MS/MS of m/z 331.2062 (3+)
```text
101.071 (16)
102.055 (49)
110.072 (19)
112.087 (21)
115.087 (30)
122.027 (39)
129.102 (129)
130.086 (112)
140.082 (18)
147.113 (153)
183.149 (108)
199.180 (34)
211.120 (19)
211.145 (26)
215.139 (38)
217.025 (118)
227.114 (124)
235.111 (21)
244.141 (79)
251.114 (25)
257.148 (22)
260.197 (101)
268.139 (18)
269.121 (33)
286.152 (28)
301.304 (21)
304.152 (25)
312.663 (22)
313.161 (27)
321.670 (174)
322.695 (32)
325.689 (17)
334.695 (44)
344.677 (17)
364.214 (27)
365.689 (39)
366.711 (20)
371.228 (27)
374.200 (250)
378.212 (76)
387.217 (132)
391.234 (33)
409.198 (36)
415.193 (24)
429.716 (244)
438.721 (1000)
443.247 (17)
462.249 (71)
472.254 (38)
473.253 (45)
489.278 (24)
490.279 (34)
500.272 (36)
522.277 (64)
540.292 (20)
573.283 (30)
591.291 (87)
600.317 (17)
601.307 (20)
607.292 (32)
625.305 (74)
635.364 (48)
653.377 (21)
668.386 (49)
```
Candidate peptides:
#1 PIIHRDLK	fairly confident
Calculated mass: 990.5974 Da; Intensity explained: 19%; Order taken from the database: P1-I2, H4-D6
Fragment matches: immonium H at 110.072; immonium R-NH3 at 112.087; y1-H2O at 129.102; y1-NH3 at 130.086; y1 at 147.113; a2 at 183.149; b2 at 211.145; y2 at 260.197; y5-H2O++ at 325.689; y5++ at 334.695; b6++ at 366.711; y6++ at 391.234; y5 at 668.386

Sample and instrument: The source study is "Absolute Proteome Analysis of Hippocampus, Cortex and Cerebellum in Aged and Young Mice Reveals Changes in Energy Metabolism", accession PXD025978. Taxon: Mus musculus. Experimental condition: strain: C57BL/10J; extract: SDS lysate, MED FASP LysC and trypsin digest. The sample was digested using trypsin. Instrument and fragmentation method: Q Exactive HF, HCD.